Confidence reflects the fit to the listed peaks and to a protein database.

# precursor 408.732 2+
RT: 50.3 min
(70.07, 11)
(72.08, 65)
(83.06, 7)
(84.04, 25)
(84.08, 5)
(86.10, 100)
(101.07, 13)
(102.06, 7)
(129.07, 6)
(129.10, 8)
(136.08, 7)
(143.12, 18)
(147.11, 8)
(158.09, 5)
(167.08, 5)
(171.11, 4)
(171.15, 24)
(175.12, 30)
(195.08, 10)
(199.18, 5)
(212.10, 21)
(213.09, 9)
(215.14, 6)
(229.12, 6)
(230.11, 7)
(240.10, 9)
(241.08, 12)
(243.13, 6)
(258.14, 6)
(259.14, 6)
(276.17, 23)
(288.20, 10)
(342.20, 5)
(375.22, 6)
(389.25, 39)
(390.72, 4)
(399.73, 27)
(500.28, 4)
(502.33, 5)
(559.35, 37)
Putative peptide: QEGLLTR (0.99)
Chemical formula: C34H61N11O12 | Share of listed intensity explained: 61% | Cleavages seen: 5 of 6 | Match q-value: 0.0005 | Measured neutral mass: 815.449 Da
Matched peaks: 86.10 L/I immonium, 389.25 y3, 559.35 y5, 175.12 y1, 399.73 precursor-H2O++, 84.04 E-H2O immonium, 276.17 y2, 143.12 GL-CO internal, 101.07 a1, 241.08 b2-NH3, 240.10 b2-H2O, 102.06 E immonium, 230.11 a2, 215.14 LT internal, 259.14 y2-NH3, 158.09 y1-NH3, 502.33 y4, 171.11 GL internal

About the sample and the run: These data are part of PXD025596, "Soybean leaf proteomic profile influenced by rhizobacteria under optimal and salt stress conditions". Species sampled: Glycine max. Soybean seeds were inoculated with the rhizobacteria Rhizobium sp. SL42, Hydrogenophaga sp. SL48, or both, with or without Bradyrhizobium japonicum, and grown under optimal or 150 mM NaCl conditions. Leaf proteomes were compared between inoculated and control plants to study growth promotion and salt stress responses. Recorded for this sample: material: leaf; setting: growth chamber, vermiculite; time: 28 days after planting. The peptides result from digestion with trypsin. Spectra were acquired on Q Exactive HF.